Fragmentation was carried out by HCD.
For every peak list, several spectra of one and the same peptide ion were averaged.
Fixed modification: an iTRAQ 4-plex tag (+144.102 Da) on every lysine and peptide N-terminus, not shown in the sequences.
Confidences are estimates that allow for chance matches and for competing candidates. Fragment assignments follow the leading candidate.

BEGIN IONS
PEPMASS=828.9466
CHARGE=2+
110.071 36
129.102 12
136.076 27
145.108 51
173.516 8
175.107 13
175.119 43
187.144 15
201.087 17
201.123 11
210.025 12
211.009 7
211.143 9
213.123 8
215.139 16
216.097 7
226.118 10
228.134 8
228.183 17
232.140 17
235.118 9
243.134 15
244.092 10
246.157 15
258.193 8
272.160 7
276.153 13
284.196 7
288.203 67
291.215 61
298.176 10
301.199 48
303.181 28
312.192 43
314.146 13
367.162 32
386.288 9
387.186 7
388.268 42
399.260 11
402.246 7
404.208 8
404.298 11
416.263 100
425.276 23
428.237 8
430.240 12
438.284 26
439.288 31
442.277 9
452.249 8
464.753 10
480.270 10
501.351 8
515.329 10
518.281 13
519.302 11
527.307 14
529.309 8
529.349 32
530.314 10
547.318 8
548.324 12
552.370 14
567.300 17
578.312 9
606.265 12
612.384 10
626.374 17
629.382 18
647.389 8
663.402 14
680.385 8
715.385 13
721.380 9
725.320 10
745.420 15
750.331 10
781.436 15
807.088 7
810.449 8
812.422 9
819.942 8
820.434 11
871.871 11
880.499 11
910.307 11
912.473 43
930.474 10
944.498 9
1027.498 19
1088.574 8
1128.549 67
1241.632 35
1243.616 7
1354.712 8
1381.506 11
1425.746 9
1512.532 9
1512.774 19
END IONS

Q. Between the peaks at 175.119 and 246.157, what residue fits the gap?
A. Observed 71.038, residue mass 71.037, matched to alanine (A).

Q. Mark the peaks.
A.
- y1+, 175.119
- y2+, 246.157
- y4+, 480.270
- y5+, 567.300
- y6+, 680.385
- y7+, 781.436
- y8+, 912.473
- y9+, 1027.498
- y10+, 1128.549
- y11+, 1241.632
- y12+, 1354.712
- y13+, 1425.746
- b1+, 232.140
- b2+, 303.181
- b3+, 416.263
- b4+, 529.349
- b6+, 745.420
- b5-H2O+, 612.384
- a3+, 388.268
- a4+, 501.351
- p-H2O++, 819.942
- p-NH3++, 820.434
- int(ISP), 298.176
- int(ALIT), 399.260
- imm(H), 110.071
- intact tag, 145.108

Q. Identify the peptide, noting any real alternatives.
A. SALITDMTISPHAR, almost certain

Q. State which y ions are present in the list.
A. y1, y2, y4, y5, y6, y7, y8, y9, y10, y11, y12 and y13.

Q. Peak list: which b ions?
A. b1, b2, b3, b4 and b6.

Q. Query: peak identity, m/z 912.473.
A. At m/z 912.473 the ion is y8+, which denotes the last 8 residues (MTISPHAR), charge 1+.